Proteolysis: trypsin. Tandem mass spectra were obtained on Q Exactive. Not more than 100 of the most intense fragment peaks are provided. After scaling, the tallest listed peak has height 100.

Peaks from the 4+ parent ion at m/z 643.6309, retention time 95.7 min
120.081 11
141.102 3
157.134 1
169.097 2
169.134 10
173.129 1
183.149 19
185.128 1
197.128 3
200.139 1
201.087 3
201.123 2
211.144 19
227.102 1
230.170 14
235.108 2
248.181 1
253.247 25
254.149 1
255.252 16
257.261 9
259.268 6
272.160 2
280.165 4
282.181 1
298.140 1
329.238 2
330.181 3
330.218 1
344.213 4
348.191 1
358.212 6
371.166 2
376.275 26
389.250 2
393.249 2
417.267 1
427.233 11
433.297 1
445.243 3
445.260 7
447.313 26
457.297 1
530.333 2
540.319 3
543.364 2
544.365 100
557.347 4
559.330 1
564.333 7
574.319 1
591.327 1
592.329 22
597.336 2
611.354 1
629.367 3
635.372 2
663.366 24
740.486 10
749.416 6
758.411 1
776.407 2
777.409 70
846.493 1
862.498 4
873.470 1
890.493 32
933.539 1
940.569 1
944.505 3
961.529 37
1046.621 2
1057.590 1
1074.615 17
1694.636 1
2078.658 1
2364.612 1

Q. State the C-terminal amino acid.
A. Lysine, symbol K.

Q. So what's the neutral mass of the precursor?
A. 2570.494 Da, from (m/z − 1.00728) × 4.

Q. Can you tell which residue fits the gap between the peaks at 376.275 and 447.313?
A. The match is alanine (A): gap 71.038, residue mass 71.037.

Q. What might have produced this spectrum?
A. (tmt)-NTFANLALPLFSIAEPVPAK(tmt)
Match confidence: very strong

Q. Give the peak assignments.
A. 120.08 F immonium | 141.10 internal-PA-CO | 157.13 internal-LA-CO | 169.10 internal-PA | 169.13 internal-PV-CO | 173.13 internal-SI-CO | 183.15 internal-LP-CO | 185.13 internal-LA | 197.13 internal-PV | 201.09 internal-AE | 201.12 internal-SI | 211.14 internal-LP | 227.10 internal-EP | 230.17 tag ion | 235.11 internal-FS | 254.15 internal-SIA-H2O | 272.16 internal-SIA | 282.18 internal-ALP | 298.14 internal-AEP | 330.18 internal-LFS-H2O | 344.21 b1 | 348.19 internal-LFS | 358.21 internal-PLF | 376.28 y1 | 417.27 a2 | 445.24 internal-PLFS | 445.26 b2 | 447.31 y2 | 544.37 y3 | 564.33 a3 | 574.32 b3-H2O | 592.33 b3 | 629.37 internal-PLFSIA | 635.37 y10-H2O 2+ | 663.37 b4 | 740.49 y5 | 749.42 a5 | 777.41 b5 | 862.50 a6 | 873.47 b6-NH3 | 890.49 b6 | 933.54 a7 | 940.57 y7 | 944.51 b7-NH3 | 961.53 b7 | 1046.62 a8 | 1057.59 b8-NH3 | 1074.62 b8

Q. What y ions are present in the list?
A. y1, y2, y3, y5 and y7.

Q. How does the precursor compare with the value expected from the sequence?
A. +2.6 ppm, based on a calculated m/z of 643.6292.

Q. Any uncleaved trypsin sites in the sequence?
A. No missed cleavages.

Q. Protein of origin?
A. E1 ubiquitin-activating enzyme (KIW84_021777, A0A9D4YDA1, Pisum sativum), residues 984 to 1003.